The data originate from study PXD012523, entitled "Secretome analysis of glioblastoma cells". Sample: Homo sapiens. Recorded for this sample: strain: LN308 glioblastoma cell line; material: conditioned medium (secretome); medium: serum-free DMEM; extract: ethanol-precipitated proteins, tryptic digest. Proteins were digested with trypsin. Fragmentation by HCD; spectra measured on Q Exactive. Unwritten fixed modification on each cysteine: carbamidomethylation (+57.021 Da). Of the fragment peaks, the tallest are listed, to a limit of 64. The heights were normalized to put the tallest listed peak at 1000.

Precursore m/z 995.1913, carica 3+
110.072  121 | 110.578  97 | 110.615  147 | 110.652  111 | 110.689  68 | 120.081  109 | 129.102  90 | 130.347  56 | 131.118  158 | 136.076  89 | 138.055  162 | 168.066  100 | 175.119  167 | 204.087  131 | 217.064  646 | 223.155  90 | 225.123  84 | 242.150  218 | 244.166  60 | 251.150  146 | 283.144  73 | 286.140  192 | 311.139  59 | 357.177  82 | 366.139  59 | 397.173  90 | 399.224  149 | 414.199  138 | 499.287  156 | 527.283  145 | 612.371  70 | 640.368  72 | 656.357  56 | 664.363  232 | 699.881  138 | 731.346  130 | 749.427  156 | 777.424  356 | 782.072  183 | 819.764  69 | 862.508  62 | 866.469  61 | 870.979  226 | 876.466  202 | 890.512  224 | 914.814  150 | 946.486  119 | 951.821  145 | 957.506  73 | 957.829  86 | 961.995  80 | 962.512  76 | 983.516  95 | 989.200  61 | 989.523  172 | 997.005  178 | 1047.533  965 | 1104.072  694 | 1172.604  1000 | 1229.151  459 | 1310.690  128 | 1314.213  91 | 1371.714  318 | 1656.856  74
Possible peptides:
#1 LQDGLLHITTCSFVAPWNSLSLAQRR (prob. 99%)
Chemical formula: C132H211N39O38S
Intensity explained: 69%
Backbone bonds with an ion: 14 of 25
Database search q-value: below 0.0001
Protein: Metalloproteinase inhibitor 1 (TIMP1, P01033)
Protein positions: 112-137
Taxon: Homo sapiens
Observed mass: 2982.552 Da
Order taken from the database: L1-Q2, S12-F13, P16-R25
Fragment matches:
y20^2	1172.604
y18^2	1047.533
y19^2	1104.072
y21^2	1229.151
b7	777.424
y24^2	1371.714
y11^2	664.363
b8	890.512
b2	242.150
y23^3	876.466
internal-DGL	286.140
y17^2	997.005
precursor-17^3	989.523
y1	175.119
a5	499.287
y13^2	749.427
y24^3	914.814
internal-DGLL	399.224
internal-LH	251.150
b5	527.283
b4	414.199
y12^2	699.881
y11-17	1310.690
imm H	110.072
y16^2	946.486
imm F	120.081
y23^2	1314.213
b4-17	397.173
internal-LH-28	223.155
b2-17	225.123
b3	357.177
b15	1656.856
b6	640.368
a6	612.371
y15^2	866.469